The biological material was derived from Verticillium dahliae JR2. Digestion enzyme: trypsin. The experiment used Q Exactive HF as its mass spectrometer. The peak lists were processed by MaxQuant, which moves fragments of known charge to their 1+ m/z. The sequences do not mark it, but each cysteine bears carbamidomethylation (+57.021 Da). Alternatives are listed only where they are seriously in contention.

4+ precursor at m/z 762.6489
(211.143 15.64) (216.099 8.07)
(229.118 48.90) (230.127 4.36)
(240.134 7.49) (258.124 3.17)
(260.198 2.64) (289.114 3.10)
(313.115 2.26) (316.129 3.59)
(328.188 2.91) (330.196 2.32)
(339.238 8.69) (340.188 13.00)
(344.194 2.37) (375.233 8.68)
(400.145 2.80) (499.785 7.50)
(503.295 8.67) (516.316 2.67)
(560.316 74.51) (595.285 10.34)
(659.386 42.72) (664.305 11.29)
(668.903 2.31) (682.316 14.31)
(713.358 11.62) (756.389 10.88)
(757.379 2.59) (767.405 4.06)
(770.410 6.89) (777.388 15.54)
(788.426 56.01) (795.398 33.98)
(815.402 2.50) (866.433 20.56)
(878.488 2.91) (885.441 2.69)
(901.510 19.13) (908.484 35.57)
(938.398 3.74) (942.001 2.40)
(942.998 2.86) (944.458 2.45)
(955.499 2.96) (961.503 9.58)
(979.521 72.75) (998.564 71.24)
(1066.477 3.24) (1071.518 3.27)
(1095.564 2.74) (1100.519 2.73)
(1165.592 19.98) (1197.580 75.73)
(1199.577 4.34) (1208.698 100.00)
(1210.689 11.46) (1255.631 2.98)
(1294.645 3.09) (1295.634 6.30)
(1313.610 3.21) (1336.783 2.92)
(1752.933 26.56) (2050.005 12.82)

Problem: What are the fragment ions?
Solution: y3 at 375.23; y4 at 503.30; y5 at 560.32; y6 at 659.39; y6++ at 330.20; y7 at 788.43; y8 at 901.51; y9 at 998.56; y9++ at 499.79; y11 at 1208.70; y12 at 1336.78; y12++ at 668.90; y17++ at 942.00; b5 at 595.29; b6 at 682.32; b7 at 795.40; b8 at 908.48; b9 at 979.52; b10 at 1165.59; b11 at 1294.65; b18 at 2050.01; y7-H2O at 770.41; b6-H2O at 664.31; b7-H2O at 777.39; b9-H2O at 961.50; a7 at 767.41; int. PI at 211.14; int. SQ at 216.10; int. EV at 229.12; int. AW at 258.12; int. WE at 316.13; int. KPI at 339.24; int. PLE at 340.19; int. SQK at 344.19

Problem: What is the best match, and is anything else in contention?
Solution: ISQEHSILAWESDSQKPIPLEVGQSIR, probability 99%

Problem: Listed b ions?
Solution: b5, b6, b7, b8, b9, b10, b11 and b18.

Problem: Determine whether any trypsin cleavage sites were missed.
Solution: None were missed.